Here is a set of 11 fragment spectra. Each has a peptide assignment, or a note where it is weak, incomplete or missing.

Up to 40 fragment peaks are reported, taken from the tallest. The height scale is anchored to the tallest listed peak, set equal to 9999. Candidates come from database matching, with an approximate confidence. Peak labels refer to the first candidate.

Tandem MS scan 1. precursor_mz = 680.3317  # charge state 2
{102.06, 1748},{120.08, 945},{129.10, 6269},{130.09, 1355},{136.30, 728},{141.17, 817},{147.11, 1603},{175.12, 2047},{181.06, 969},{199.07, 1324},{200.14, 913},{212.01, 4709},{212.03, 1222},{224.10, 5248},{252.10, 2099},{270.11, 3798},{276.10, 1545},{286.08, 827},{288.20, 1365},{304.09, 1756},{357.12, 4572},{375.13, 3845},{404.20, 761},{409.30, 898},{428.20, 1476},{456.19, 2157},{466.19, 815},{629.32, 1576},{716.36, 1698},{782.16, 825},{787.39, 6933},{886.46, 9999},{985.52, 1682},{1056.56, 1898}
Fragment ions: 175.12 (y1) | 288.20 (y2) | 629.32 (y5) | 716.36 (y6) | 787.39 (y7) | 886.46 (y8) | 985.52 (y9) | 1056.56 (y10) | 304.09 (b2) | 375.13 (b3) | 286.08 (b2-H2O) | 357.12 (b3-H2O) | 456.19 (b4-H2O) | 102.06 (a1) | 276.10 (a2)
ID: EC[+71.0371]AVVASPDEIR, probability 90%
Protein: Uncharacterized acyl--CoA ligase YtcI (ytcI, C0SPB0)

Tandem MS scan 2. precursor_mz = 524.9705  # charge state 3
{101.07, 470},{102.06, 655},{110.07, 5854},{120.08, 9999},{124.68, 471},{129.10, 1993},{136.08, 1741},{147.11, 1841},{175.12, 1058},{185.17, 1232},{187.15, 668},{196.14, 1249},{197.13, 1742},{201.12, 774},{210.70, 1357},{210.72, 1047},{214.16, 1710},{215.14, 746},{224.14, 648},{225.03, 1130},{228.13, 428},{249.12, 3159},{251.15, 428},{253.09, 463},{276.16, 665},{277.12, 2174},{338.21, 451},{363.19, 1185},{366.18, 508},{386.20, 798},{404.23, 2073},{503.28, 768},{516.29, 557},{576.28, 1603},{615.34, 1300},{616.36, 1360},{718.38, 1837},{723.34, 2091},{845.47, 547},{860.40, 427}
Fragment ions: 147.11 (y1) | 276.16 (y2) | 503.28 (y4) | 616.36 (y5) | 845.47 (y7) | 615.34 (b7) | 129.10 (y1-H2O) | 386.20 (y3-H2O) | 101.07 (Imm-Q) | 102.06 (Imm-E)
ID: KTAGASVLTQLVQEK, probability 90%
Backbone bonds with an ion: 6 of 14 | Protein: Foldase protein PrsA (prsA, P24327)

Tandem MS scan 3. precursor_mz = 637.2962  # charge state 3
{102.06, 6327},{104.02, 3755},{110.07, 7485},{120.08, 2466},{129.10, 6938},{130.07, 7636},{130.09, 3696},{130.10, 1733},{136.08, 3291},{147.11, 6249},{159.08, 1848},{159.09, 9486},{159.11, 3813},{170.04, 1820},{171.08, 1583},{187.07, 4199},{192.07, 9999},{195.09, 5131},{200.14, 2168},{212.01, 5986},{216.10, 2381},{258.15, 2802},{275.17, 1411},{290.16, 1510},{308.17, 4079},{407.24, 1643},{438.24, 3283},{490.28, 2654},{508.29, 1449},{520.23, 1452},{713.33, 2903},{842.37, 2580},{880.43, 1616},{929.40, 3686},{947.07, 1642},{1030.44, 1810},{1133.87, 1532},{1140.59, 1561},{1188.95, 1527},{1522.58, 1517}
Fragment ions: 147.11 (y1) | 275.17 (y2) | 438.24 (y3) | 713.33 (y5) | 842.37 (y6) | 929.40 (y7) | 1030.44 (y8) | 195.09 (b2) | 308.17 (b3) | 407.24 (b4) | 508.29 (b5) | 880.43 (b8) | 129.10 (y1-H2O) | 130.09 (y1-NH3) | 258.15 (y2-NH3) | 290.16 (b3-H2O) | 490.28 (b5-H2O) | 159.08 (int GE-CO) | 187.07 (int GE) | 102.06 (Imm-E) | 110.07 (Imm-H) | 136.08 (Imm-Y) | 159.09 (Imm-W)
ID: HGLVTWGETSETC[+71.0371]YQK, probability 90%
Protein: Uncharacterized oxidoreductase YuxG (yuxG, P40747)

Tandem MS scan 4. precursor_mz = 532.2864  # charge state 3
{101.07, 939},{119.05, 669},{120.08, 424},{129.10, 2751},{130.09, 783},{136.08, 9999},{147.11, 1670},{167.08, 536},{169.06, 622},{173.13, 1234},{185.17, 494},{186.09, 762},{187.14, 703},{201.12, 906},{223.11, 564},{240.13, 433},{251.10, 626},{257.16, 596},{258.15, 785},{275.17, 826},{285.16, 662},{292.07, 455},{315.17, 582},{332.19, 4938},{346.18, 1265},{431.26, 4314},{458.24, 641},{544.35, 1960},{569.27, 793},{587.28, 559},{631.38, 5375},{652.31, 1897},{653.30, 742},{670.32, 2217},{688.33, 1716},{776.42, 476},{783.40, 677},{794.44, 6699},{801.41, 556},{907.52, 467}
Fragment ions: 147.11 (y1) | 275.17 (y2) | 332.19 (y3) | 431.26 (y4) | 544.35 (y5) | 631.38 (y6) | 794.44 (y7) | 907.52 (y8) | 315.17 (b3) | 587.28 (b6) | 688.33 (b7) | 801.41 (b8) | 129.10 (y1-H2O) | 130.09 (y1-NH3) | 257.16 (y2-H2O) | 258.15 (y2-NH3) | 169.06 (b2-H2O) | 569.27 (b6-H2O) | 670.32 (b7-H2O) | 783.40 (b8-H2O) | 173.13 (int SI-CO) | 186.09 (int GQ) | 201.12 (int SI) | 223.11 (int YS-CO) | 251.10 (int YS) | 285.16 (int VGQ) | 101.07 (Imm-Q) | 136.08 (Imm-Y)
ID: EGKGSQTLYSIVGQK, probability 99%
Backbone bonds with an ion: 10 of 14 | Protein: Coproheme decarboxylase (chdC, P39645)

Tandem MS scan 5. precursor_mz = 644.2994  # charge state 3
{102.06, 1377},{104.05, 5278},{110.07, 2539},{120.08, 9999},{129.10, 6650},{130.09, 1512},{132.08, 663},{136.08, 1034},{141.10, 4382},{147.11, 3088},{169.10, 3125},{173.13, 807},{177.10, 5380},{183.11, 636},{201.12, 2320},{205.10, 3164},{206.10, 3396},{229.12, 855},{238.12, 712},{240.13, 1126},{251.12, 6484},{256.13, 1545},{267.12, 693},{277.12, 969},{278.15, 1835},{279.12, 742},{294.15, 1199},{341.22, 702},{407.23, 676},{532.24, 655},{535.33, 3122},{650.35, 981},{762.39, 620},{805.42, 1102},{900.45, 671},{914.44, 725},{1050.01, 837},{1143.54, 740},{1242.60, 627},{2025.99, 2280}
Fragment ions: 147.11 (y1) | 294.15 (y2) | 407.23 (y3) | 279.12 (b2) | 129.10 (y1-H2O) | 130.09 (y1-NH3) | 277.12 (y2-NH3) | 251.12 (a2) | 102.06 (Imm-E) | 104.05 (Imm-M) | 120.08 (Imm-F)
ID: MFEEKLDEMEELLM[+15.9949]K, probability 65%; or MFEEKLDEM[+15.9949]EELLMK, probability 25%
Protein: Oligopeptidase PepF (pepF, O31605)

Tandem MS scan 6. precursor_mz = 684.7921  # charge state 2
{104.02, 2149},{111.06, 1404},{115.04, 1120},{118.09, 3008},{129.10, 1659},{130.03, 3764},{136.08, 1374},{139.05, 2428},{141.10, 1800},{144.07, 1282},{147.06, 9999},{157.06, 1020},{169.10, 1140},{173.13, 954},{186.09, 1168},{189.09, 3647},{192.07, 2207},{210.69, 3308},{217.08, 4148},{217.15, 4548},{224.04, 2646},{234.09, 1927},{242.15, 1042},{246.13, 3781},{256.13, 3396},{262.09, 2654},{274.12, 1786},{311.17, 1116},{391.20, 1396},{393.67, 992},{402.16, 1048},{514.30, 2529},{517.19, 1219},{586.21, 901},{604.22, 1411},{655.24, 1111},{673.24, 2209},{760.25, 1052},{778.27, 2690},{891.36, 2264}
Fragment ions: 118.09 (y1) | 217.15 (y2) | 391.20 (y3) | 217.08 (b2) | 402.16 (b4) | 517.19 (b5) | 604.22 (b6) | 778.27 (b7) | 891.36 (b8) | 586.21 (b6-H2O) | 760.25 (b7-H2O) | 189.09 (a2)
ID: DTGQDSC[+71.0371]LSC[+71.0371]VV, probability 90%
Protein: Ribonucleoside-diphosphate reductase subunit alpha (nrdE, P50620)

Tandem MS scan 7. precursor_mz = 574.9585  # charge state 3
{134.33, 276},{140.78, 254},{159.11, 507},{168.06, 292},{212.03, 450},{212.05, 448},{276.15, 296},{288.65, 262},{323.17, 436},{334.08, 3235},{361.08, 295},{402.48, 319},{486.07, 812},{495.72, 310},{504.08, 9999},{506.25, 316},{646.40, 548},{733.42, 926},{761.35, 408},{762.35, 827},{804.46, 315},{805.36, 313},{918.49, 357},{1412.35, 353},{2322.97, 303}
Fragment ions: 646.40 (y5) | 733.42 (y6) | 804.46 (y7) | 918.49 (y8) | 506.25 (b4) | 805.36 (b7) | 495.72 (b9²⁺)
ID: M[+15.9949]RTTPMANASTIERK, probability 75%; or MRTTPM[+15.9949]ANASTIERK, probability 15%
Protein: Large ribosomal subunit protein uL13 (rplM, P70974)

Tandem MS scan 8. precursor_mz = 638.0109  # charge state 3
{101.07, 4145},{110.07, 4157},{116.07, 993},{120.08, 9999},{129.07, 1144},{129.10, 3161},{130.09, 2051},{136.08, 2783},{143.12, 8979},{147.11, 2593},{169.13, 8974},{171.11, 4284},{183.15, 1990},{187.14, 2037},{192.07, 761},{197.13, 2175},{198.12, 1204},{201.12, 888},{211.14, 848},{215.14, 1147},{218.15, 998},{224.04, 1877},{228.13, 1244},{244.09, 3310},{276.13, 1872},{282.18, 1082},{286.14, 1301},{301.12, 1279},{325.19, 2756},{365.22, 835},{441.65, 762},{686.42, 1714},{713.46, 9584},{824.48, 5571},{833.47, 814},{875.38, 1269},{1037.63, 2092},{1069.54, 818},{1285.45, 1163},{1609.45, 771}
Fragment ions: 147.11 (y1) | 218.15 (y2) | 713.46 (y7) | 1037.63 (y10) | 171.11 (b2) | 286.14 (b3) | 129.10 (y1-H2O) | 130.09 (y1-NH3) | 201.12 (y2-NH3) | 143.12 (a2) | 169.13 (int PV-CO) | 183.15 (int PL-CO) | 187.14 (int TI-CO) | 197.13 (int PV) | 211.14 (int PL) | 215.14 (int TI) | 228.13 (int VQ) | 244.09 (int DQ) | 276.13 (int FQ) | 282.18 (int PLA) | 301.12 (int DQG) | 325.19 (int QPV) | 101.07 (Imm-Q) | 120.08 (Imm-F)
ID: GIDQGEFQPVQPLATIAK, probability 90%
Backbone bonds with an ion: 6 of 17 | Protein: Uncharacterized HTH-type transcriptional regulator YfiR (yfiR, O31560)

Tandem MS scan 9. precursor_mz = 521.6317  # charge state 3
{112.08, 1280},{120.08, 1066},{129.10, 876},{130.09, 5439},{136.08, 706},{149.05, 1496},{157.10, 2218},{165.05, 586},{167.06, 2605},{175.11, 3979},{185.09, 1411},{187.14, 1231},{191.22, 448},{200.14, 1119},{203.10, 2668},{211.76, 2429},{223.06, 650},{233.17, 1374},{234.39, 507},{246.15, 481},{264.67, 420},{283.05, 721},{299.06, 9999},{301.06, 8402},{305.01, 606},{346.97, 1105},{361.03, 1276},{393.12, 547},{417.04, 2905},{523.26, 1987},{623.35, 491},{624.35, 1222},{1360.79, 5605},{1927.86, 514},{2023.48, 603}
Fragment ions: 246.15 (y2) | 523.26 (y4) | 624.35 (y10²⁺) | 1360.79 (y11) | 203.10 (b2) | 185.09 (b2-H2O) | 175.11 (a2) | 136.08 (Imm-Y)
ID: TTLGLRWLVNYAR, probability 90%
Backbone bonds with an ion: 4 of 12 | Protein: Small ribosomal subunit protein uS7 (rpsG, P21469)

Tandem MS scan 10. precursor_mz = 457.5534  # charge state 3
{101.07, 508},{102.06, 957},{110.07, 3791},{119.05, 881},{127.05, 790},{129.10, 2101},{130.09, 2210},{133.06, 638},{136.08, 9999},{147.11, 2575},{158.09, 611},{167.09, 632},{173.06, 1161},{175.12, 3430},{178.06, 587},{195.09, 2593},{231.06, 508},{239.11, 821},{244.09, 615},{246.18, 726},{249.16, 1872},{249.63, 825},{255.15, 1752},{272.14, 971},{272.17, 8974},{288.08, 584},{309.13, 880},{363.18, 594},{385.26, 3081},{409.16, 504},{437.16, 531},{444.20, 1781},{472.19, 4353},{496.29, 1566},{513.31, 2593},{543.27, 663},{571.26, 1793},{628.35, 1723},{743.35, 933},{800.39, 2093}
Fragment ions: 175.12 (y1) | 272.17 (y2) | 385.26 (y3) | 513.31 (y4) | 800.39 (y7) | 195.09 (b2) | 309.13 (b4) | 472.19 (b5) | 571.26 (b6) | 158.09 (y1-NH3) | 255.15 (y2-NH3) | 496.29 (y4-NH3) | 167.09 (a2) | 444.20 (a5) | 543.27 (a6) | 173.06 (int GD) | 231.06 (int DD) | 244.09 (int DQ) | 288.08 (int GDD) | 101.07 (Imm-Q) | 110.07 (Imm-H) | 136.08 (Imm-Y)
ID: GHGGYVGDDQIPR, probability 99%
Backbone bonds with an ion: 8 of 12 | Protein: 1,4-dihydroxy-2-naphthoyl-CoA synthase (menB, P23966)

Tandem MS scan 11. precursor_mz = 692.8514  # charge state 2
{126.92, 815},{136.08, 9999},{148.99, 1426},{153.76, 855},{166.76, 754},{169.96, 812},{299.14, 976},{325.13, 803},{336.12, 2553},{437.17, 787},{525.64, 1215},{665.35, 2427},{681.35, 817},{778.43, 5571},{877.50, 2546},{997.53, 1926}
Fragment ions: 665.35 (y7) | 778.43 (y8) | 877.50 (y9) | 336.12 (b3) | 437.17 (b4) | 136.08 (Imm-Y)
ID: YGDTAVLSTATASK, probability 90%
Backbone bonds with an ion: 5 of 13 | Protein: Polyribonucleotide nucleotidyltransferase (pnp, P50849)

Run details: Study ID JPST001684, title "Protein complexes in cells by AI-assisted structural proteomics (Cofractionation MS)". Sample species: Bacillus subtilis subsp. subtilis str. 168. Protease for the digest: trypsin. Acquisition instrument: Q Exactive.